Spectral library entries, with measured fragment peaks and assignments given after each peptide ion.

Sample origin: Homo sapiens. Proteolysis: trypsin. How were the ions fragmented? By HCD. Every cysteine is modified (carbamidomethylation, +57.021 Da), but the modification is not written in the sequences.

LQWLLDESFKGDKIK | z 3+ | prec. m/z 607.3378
[
	101.071 : 12 [immonium Q]
	102.055 : 12 [immonium E]
	110.071 : 19
	120.081 : 42 [immonium F]
	129.102 : 100 [y1-H2O]
	130.065 : 16
	130.086 : 41 [y1-NH3]
	131.118 : 69
	133.060 : 11
	136.075 : 28
	143.117 : 61
	147.112 : 39 [y1]
	157.133 : 9
	159.076 : 8
	159.091 : 37 [immonium W]
	169.133 : 9
	170.059 : 8
	171.112 : 16
	173.128 : 14
	175.105 : 8
	175.120 : 11
	183.149 : 10
	187.087 : 7
	187.107 : 10
	197.128 : 11
	199.180 : 21
	200.142 : 9
	201.123 : 11
	208.096 : 18
	225.122 : 27 [b2-NH3]
	227.175 : 8
	229.117 : 8
	242.149 : 53 [b2]
	242.184 : 7 [y2-H2O]
	255.148 : 27
	260.196 : 13 [y2]
	272.175 : 56
	275.208 : 7
	283.142 : 10
	300.170 : 28
	388.291 : 11 [y3]
	411.199 : 8 [b3-NH3]
	428.228 : 8 [b3]
	526.291 : 9 [y9++]
	542.327 : 6 [y5-H2O]
	560.339 : 17 [y5]
	573.324 : 16
	583.806 : 11 [y10++]
	593.265 : 14
	640.347 : 22 [y11++]
	688.437 : 11 [y6]
	696.889 : 14 [y12++]
	734.456 : 13
	789.928 : 10 [y13++]
	835.499 : 8 [y7]
	853.381 : 15
	882.529 : 8
	922.532 : 15 [y8]
	934.571 : 19
	1020.493 : 11
	1051.572 : 9 [y9]
	1133.578 : 9
	1166.601 : 23 [y10]
	1279.683 : 19 [y11]
]
How sure: 99%

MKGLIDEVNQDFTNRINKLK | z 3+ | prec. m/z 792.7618
[
	104.053 : 10 [immonium M]
	110.071 : 3
	120.081 : 5 [immonium F]
	129.102 : 100 [y1-H2O]
	130.086 : 5 [y1-NH3]
	136.075 : 4
	143.117 : 2
	147.112 : 8 [y1]
	159.091 : 4
	175.118 : 3
	214.118 : 3 [internal-VN]
	215.120 : 5
	221.102 : 3
	242.149 : 3
	243.113 : 3 [b2-NH3]
	245.076 : 3 [internal-DE]
	249.096 : 5
	260.142 : 16 [b2]
	260.196 : 6 [y2]
	262.150 : 4
	299.206 : 3 [internal-KGL]
	317.163 : 6 [b3]
	327.202 : 9
	336.127 : 2
	388.290 : 3 [y3]
	402.251 : 4 [a4]
	412.290 : 3 [internal-KGLI]
	430.243 : 7 [b4]
	440.285 : 3
	515.334 : 2 [a5]
	543.330 : 3 [b5]
	567.339 : 5 [y9++]
	706.339 : 1
	745.895 : 3 [y12++]
	746.401 : 3 [y12++ iso1]
	749.079 : 10 [y19+++]
	783.075 : 4
	786.386 : 4
	787.069 : 5 [parent-NH3+++]
	795.440 : 5 [y13++]
	844.916 : 3
	851.455 : 3 [y14-NH3++]
	859.960 : 7 [y14++]
	908.954 : 4 [y15-NH3++]
	917.473 : 18 [y15++]
	965.491 : 3 [y16-NH3++]
	974.013 : 16 [y16++]
	974.517 : 22 [y16++ iso1]
	986.007 : 4
	986.526 : 3
	989.492 : 3
	1005.491 : 3
	1006.502 : 5
	1030.547 : 4 [y17++]
	1050.068 : 5 [y18-H2O++]
	1050.556 : 9 [y18-NH3++]
	1051.539 : 4
	1059.068 : 39 [y18++]
	1116.082 : 2
	1119.574 : 2
	1123.108 : 4 [y19++]
	1133.661 : 4 [y9]
	1248.693 : 3 [y10]
	1490.780 : 4 [y12]
]
How sure: 99%

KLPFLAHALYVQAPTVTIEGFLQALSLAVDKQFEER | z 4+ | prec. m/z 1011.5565
[
	129.103 : 65
	136.076 : 10 [immonium Y]
	181.098 : 17 [internal-PT-H2O]
	199.108 : 15 [internal-PT]
	228.135 : 10 [internal-VQ]
	242.187 : 17 [b2]
	280.167 : 18 [internal-PTV-H2O]
	298.177 : 10 [internal-PTV]
	304.162 : 16 [y2]
	358.214 : 9 [internal-LPF]
	381.215 : 23
	399.225 : 17 [internal-PTVT]
	439.766 : 11 [b8++]
	494.299 : 10
	496.310 : 18 [b9++]
	563.846 : 14
	570.817 : 10
	577.842 : 35 [b10++]
	606.332 : 11
	613.378 : 13
	627.374 : 25 [b11++]
	637.346 : 14 [internal-PFLAHA]
	691.405 : 44 [b12++]
	708.331 : 11 [y5]
	712.928 : 17
	718.410 : 10 [b13-NH3++]
	726.923 : 61 [b13++]
	750.431 : 20
	817.450 : 13
	826.468 : 9
	836.429 : 35 [y6]
	864.462 : 18 [y23+++]
	864.800 : 31 [y23+++ iso1]
	873.980 : 13 [y15++]
	913.496 : 22
	917.536 : 10
	951.454 : 20 [y7]
	976.021 : 44 [y17++]
	991.612 : 19 [b9]
	1040.547 : 55 [y18++]
	1050.528 : 18 [y8]
	1097.087 : 30 [y19++]
	1121.561 : 30 [y9]
	1140.626 : 19 [b21-NH3++]
	1147.609 : 58 [y20++]
	1154.677 : 19 [b10]
	1197.147 : 16 [y21++]
	1211.660 : 21
	1234.654 : 16 [y10]
	1247.668 : 16 [y22++]
	1253.740 : 31 [b11]
	1296.205 : 100 [y23++]
	1321.679 : 34 [y11]
	1331.719 : 21 [y24++]
	1332.215 : 39 [y24++ iso1]
	1381.805 : 20 [b12]
	1387.251 : 10
	1387.729 : 10
	1395.742 : 10 [y25++]
	1434.766 : 19 [y12]
	1452.841 : 43 [b13]
	1505.806 : 17 [y13]
	1633.868 : 10 [y14]
	1634.863 : 11 [y14 iso1]
]
How sure: 99%

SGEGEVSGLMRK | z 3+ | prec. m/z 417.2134
[
	88.040 : 6
	102.055 : 39 [immonium E]
	110.072 : 5
	115.087 : 5
	117.066 : 36 [a2]
	120.081 : 39
	129.102 : 22 [y1-H2O]
	130.050 : 8
	130.086 : 12 [y1-NH3]
	141.066 : 6
	145.061 : 50 [b2]
	147.113 : 61 [y1]
	157.097 : 15
	157.133 : 4
	159.076 : 13 [internal-GE-CO]
	169.061 : 4 [internal-GE-H2O]
	187.071 : 34 [internal-GE]
	191.118 : 11
	199.180 : 5
	219.114 : 5
	227.175 : 4
	242.187 : 5
	244.093 : 7 [internal-GEG]
	258.145 : 13 [internal-SGL]
	260.197 : 21
	270.181 : 6
	274.103 : 9 [b3]
	276.155 : 14
	286.140 : 6 [internal-GEV]
	294.132 : 9
	298.103 : 8 [internal-EGE-H2O]
	302.684 : 5 [y5++]
	303.214 : 5 [y2]
	316.113 : 8 [internal-EGE]
	346.199 : 24 [y6++]
	373.281 : 100
	391.181 : 10
	395.733 : 22 [y7++]
	399.259 : 13
	411.207 : 4 [parent-H2O+++]
	434.254 : 14 [y3]
	442.158 : 4 [b5-H2O]
	451.249 : 4 [y8-H2O++]
	460.256 : 6 [y8++]
	468.181 : 4
	479.760 : 4 [y9-H2O++]
	488.765 : 44 [y9++]
	504.267 : 11
	544.281 : 23 [y10-H2O++]
	547.338 : 5 [y4]
	553.288 : 18 [y10++]
	563.295 : 6
	564.290 : 4
	572.792 : 4 [y11-H2O++]
	581.798 : 26 [y11++]
	604.360 : 28 [y5]
	616.370 : 9
	650.352 : 7
	687.403 : 12
	689.353 : 4
	691.391 : 57 [y6]
	721.386 : 5
	790.461 : 18 [y7]
	976.519 : 5 [y9]
]
How sure: 99%